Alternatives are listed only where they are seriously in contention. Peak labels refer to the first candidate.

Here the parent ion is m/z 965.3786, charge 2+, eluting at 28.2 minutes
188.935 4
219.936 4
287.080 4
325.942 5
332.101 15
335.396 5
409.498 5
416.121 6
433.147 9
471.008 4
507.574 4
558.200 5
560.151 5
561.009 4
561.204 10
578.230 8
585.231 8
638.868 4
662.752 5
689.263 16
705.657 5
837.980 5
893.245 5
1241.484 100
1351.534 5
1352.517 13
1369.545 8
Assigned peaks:
585.23	y4
1241.48	y10
1369.55	y11 +Q
332.10	b2 +[+57.0215]-C[+57.0215]N
433.15	b3 +T
561.20	b4 +Q
689.26	b5 +Q
1351.53	y11-H2O
1352.52	y11-NH3
416.12	b3-NH3
Call: [+57.0215]-C[+57.0215]NTQQPGC[+57.0215]ENVC[+57.0215]YDK [40%] or none of these [60%]
Observed mass: 1928.743 Da

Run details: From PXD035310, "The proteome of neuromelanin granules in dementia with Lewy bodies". The sample under study is from Homo sapiens. Peptides were generated by digestion with trypsin. Fragment spectra were generated by HCD and measured on Orbitrap Fusion Lumos.